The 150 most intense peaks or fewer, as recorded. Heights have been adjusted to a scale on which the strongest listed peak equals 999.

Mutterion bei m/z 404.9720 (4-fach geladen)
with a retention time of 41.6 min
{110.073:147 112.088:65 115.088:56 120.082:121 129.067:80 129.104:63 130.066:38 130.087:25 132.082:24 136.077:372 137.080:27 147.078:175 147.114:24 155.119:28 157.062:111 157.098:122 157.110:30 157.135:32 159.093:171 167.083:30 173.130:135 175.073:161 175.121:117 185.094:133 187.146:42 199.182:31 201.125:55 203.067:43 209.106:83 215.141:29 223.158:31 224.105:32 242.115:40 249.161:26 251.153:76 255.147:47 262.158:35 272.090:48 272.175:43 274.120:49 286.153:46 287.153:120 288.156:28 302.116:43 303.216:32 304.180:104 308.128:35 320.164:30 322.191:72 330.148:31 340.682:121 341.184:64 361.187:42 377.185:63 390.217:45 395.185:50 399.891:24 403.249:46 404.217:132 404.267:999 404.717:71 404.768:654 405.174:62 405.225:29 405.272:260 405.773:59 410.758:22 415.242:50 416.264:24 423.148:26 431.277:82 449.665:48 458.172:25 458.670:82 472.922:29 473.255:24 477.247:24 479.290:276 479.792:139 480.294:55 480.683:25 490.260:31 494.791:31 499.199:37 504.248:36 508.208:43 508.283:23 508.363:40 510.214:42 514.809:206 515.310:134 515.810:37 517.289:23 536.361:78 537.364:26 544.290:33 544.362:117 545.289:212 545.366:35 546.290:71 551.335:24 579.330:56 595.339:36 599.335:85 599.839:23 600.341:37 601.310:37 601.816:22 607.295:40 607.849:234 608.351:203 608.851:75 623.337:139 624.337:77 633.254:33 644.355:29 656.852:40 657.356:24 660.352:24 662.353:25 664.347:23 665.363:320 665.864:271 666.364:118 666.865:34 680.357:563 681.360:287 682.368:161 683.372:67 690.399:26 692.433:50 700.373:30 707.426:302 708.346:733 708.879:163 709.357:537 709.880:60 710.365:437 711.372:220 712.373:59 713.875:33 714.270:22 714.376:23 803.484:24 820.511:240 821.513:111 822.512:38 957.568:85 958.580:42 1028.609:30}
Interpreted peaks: 136.08 (imm. Y); 665.36 (y10^2); 707.43 (y5); 479.29 (y7^2); 665.86 (y10^2 iso1); 820.51 (y6); 607.85 (y9^2); 514.81 (y8^2); 608.35 (y9^2 iso1); 159.09 (imm. W); 708.88 (y11^2); 110.07 (imm. H); 479.79 (y7^2 iso1); 173.13 (a2); 515.31 (y8^2 iso1); 666.36 (y10^2 iso2); 544.36 (y4); 821.51 (y6 iso1); 957.57 (y7); 599.34 (y9-17^2); 431.28 (y3); 608.85 (y9^2 iso2); 322.19 (int(AHL)); 112.09 (imm. R-17); 129.10 (y1-18); 201.13 (b2); 480.29 (y7^2 iso2); 395.19 (int(WAH)); 510.21 (int(DWAH)); 656.85 (y10-17^2); 822.51 (y6 iso2); 515.81 (y8^2 iso2); 545.37 (y4 iso1); 666.87 (y10^2 iso3); 303.22 (y2); 1028.61 (y8); 472.92 (y11^3); 137.08 (imm. Y iso1); 690.40 (y5-17); 130.09 (y1-17); 473.26 (y11^3 iso1); 657.36 (y10-17^2 iso1); 147.11 (y1); 803.48 (y6-17); 599.84 (y9-17^2 iso1); 410.76 (y6^2)
Plausible peptides:
1. LSSDWAHLYLQRK (99%)
Mods: none
Monoisotopic mass: 1615.8471 Da
Share of listed intensity explained: 33%
Protein: Disintegrin and metalloproteinase domain-containing protein 30 (ADAM30, Q9UKF2)
Protein positions: 288-300
Protein's organism: Homo sapiens
Precursor neutral mass: 1615.859 Da

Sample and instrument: The sample is from Homo sapiens. The peptides come from proteins digested with trypsin. Frag. method: HCD.